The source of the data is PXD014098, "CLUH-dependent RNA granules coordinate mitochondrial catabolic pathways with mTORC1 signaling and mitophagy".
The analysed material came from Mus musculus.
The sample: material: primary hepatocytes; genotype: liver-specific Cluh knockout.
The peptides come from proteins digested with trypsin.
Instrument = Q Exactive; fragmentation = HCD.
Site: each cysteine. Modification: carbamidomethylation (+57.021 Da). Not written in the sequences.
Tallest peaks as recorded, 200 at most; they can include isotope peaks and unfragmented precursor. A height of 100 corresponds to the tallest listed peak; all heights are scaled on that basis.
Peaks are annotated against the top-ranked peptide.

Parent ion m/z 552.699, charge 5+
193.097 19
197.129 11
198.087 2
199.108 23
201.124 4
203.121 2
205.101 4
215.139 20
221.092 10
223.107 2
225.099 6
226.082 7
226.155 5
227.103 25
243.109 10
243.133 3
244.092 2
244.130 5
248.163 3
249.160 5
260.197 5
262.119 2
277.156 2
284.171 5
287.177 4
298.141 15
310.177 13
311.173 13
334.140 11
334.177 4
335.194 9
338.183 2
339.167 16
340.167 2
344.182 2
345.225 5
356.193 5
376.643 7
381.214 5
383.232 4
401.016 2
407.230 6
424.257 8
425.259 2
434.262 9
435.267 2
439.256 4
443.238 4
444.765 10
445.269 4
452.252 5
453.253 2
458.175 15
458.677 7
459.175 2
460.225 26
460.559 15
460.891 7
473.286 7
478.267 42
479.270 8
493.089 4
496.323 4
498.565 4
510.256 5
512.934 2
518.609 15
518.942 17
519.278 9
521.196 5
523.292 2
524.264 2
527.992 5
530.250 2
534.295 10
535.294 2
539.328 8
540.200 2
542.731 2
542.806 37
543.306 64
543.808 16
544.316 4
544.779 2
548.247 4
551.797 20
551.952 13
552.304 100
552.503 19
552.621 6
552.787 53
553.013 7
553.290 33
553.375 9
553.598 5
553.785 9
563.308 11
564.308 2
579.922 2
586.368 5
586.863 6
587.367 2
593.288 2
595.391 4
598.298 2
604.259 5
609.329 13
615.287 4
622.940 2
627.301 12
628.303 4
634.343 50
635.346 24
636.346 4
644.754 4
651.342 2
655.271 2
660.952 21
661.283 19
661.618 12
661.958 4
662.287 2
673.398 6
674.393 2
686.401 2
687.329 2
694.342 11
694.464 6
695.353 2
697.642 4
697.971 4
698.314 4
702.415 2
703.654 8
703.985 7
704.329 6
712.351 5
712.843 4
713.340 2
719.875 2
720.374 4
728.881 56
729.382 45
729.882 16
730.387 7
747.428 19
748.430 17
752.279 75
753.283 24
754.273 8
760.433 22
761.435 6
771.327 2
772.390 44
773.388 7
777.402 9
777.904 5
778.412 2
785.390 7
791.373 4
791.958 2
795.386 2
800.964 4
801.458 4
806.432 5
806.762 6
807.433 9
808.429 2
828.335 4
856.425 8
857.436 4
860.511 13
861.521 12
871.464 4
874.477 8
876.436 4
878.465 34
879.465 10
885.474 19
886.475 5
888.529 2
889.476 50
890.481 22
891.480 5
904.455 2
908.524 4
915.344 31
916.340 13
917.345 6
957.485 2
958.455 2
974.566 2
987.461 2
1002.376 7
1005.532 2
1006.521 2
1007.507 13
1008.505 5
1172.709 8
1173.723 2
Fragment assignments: 244.130 [b3] | 284.171 [y2] | 496.323 [y4] | 586.863 [y11^2] | 587.367 [y11^2 iso1] | 595.391 [y5] | 694.464 [y6] | 791.958 [y15-H2O^2] | 800.964 [y15^2] | 806.432 [y24^3] | 806.762 [y24^3 iso1] | 957.485 [b11] | 1172.709 [y11]
Candidate: TAAVASRGAGDAMENGKPGPVQVVLVHK
Probability correct: 90%
Intensity explained: 3% | Cleavages seen: 9 of 27 | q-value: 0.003 | Measured neutral mass: 2758.459 Da
Likely co-fragmented peptide: QNLIAEVSTK (2+, m/z 551.81): 243.109 [b2] | 248.163 [y2] | 335.194 [y3] | 356.193 [b3] | 434.262 [y4] | 563.308 [y5] | 634.343 [y6] | 747.428 [y7] | 860.511 [y8]